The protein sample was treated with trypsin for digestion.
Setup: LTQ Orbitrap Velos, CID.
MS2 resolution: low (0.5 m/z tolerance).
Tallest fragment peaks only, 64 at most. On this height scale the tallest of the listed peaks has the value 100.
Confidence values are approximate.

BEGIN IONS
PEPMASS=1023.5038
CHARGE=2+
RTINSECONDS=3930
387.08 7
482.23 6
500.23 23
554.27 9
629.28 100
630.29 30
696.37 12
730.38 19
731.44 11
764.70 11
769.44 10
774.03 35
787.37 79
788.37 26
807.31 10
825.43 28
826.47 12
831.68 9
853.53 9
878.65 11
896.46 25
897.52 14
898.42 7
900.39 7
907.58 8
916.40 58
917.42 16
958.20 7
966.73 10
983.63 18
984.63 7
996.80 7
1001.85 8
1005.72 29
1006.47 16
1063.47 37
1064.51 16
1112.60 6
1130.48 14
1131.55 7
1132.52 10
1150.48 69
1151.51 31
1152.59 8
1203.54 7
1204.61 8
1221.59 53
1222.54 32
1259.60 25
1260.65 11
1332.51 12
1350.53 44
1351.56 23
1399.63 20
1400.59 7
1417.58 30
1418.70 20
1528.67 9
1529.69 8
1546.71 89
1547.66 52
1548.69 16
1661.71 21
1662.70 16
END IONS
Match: ITGLDPVEASFEGTPEEVR - firm, 99%
Modified residues: none; Calculated monoisotopic mass: 2044.9953 Da; Explained intensity: 86%; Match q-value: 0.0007; Organism: Sus scrofa; Observed mass: 2044.993 Da
Assignments: 482.23 [b5-H2O], 500.23 [b5], 629.28 [y5], 630.29 [y5 13C], 696.37 [b7], 730.38 [y6], 731.44 [y6 13C], 769.44 [y7-H2O], 774.03 [y14²⁺], 787.37 [y7], 788.37 [y7 13C], 807.31 [b8-H2O], 825.43 [b8], 826.47 [b8 13C], 831.68 [y15²⁺], 896.46 [b9], 897.52 [b9 13C], 907.58 [y17-H2O²⁺], 916.40 [y8], 917.42 [y8 13C], 1063.47 [y9], 1064.51 [y9 13C], 1112.60 [b11-H2O], 1130.48 [b11], 1131.55 [b11 13C], 1132.52 [y10-H2O], 1150.48 [y10], 1151.51 [y10 13C], 1203.54 [y11-H2O], 1204.61 [y11-NH3], 1221.59 [y11], 1222.54 [y11 13C], 1259.60 [b12], 1260.65 [b12 13C], 1332.51 [y12-H2O], 1350.53 [y12], 1351.56 [y12 13C], 1399.63 [b14-H2O], 1400.59 [b14-H2O 13C], 1417.58 [b14], 1418.70 [b14 13C], 1528.67 [y14-H2O], 1546.71 [y14], 1547.66 [y14 13C], 1661.71 [y15], 1662.70 [y15 13C]